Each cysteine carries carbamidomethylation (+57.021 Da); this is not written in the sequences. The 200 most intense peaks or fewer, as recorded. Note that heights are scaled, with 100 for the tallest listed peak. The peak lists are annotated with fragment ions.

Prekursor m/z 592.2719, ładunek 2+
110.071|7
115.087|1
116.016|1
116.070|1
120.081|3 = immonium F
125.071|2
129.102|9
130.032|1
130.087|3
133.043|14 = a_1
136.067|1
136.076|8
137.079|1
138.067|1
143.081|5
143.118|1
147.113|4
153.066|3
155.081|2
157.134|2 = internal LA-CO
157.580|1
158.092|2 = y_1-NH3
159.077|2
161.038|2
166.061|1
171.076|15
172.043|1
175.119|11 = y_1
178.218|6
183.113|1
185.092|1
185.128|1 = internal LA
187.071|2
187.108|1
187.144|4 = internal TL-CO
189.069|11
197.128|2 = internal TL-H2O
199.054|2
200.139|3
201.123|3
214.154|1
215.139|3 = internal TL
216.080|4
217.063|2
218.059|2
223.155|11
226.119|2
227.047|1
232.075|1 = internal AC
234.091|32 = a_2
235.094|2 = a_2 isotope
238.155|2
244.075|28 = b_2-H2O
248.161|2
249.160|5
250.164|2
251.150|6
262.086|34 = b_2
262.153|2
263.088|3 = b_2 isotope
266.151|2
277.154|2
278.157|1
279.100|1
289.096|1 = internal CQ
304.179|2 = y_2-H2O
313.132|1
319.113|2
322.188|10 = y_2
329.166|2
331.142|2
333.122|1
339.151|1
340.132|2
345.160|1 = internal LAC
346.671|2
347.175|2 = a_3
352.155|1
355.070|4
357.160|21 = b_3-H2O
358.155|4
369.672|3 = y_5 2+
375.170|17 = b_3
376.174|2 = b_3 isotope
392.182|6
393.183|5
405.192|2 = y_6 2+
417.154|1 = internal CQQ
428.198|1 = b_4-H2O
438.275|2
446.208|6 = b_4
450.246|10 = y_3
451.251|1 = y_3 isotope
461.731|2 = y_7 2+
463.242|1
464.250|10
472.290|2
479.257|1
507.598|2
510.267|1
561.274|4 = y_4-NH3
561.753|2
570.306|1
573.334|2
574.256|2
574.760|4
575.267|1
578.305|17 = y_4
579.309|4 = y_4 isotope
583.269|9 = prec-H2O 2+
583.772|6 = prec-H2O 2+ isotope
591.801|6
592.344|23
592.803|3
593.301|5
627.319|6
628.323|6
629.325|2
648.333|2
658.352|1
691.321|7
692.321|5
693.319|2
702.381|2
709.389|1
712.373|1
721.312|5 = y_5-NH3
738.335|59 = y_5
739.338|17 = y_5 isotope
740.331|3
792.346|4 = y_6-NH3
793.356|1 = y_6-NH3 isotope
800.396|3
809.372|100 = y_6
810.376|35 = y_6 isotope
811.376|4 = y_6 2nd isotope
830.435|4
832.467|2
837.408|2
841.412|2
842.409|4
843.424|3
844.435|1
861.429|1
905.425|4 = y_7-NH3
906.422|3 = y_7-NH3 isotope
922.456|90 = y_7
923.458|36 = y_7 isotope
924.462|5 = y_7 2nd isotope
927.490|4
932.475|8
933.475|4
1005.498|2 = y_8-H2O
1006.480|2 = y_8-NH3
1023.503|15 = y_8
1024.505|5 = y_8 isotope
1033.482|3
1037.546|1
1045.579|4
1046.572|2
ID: CTLACQQFR (99%)
Mods: only the fixed ones
Elemental formula: C48H78N16O15S2
Calculated monoisotopic mass: 1182.5274 Da
Mass error: +1.6 ppm
Intensity explained: 66%
Source protein: Protein XRP2 (RP2, O75695)
Position in protein: 110-118
Species: Homo sapiens
Order taken from the database: none

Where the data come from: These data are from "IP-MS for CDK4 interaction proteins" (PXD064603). Sample from Homo sapiens. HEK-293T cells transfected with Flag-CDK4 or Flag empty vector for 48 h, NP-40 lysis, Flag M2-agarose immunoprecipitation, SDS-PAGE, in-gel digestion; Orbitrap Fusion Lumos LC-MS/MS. Experimental condition: strain: HEK-293T; material: cells; genotype: Flag-CDK4 overexpression; treatment: anti-Flag immunoprecipitation; time: 48 h after transfection; extract: Flag M2-agarose pull-down, SDS-PAGE. Proteins were cut into peptides with trypsin. Mass spectrometer: Orbitrap Fusion Lumos. Fragmentation method: HCD.